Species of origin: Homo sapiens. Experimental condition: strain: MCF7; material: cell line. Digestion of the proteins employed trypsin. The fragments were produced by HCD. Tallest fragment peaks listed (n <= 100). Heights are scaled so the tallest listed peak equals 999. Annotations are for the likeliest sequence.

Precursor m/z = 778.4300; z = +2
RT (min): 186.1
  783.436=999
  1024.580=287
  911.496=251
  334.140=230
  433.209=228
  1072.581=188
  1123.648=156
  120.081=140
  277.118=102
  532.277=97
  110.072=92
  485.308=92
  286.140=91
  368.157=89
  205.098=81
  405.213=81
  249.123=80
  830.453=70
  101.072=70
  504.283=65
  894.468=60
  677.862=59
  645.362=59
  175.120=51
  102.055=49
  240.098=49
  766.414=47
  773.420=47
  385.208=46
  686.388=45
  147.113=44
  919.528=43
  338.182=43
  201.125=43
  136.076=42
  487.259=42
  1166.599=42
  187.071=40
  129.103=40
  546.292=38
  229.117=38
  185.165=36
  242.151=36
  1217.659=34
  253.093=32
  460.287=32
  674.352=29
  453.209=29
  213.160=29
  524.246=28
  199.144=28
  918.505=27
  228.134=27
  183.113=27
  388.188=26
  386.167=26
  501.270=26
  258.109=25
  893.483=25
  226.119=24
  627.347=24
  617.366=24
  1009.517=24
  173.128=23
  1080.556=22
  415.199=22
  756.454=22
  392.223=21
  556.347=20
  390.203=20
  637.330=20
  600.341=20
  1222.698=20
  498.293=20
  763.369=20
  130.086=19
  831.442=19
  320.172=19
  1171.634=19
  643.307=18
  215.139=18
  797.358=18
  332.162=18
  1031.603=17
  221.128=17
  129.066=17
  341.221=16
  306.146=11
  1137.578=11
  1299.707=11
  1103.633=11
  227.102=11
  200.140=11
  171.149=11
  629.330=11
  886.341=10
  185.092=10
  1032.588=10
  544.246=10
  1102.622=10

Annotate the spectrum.
101.072 imm(Q); 102.055 imm(E); 120.081 imm(F); 171.149 internal VV-28; 175.120 y_1; 185.165 internal VL-28; 187.071 internal GE; 199.144 internal VV; 201.125 internal EV-28; 205.098 b_2; 213.160 internal VL; 215.139 internal LT; 226.119 internal QP; 227.102 internal PE; 229.117 internal EV; 242.151 internal LQ; 286.140 internal GEV; 306.146 a_3; 334.140 b_3; 341.221 internal VLQ; 385.208 internal GEVV; 392.223 y_7^2; 405.213 a_4; 415.199 b_4-18; 433.209 b_4; 460.287 y_4; 504.283 y_9-17^2; 532.277 b_5; 617.366 a_6; 627.347 b_6-18; 645.362 b_6; 686.388 y_6; 766.414 y_7-17; 773.420 b_7; 783.436 y_7; 893.483 y_8-18; 894.468 y_8-17; 911.496 y_8; 1024.580 y_9; 1123.648 y_10

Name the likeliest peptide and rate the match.
FGEVVLQPPELTAR [firm]

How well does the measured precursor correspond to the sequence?
From the calculated m/z, 778.4276, an error of +3.1 ppm follows.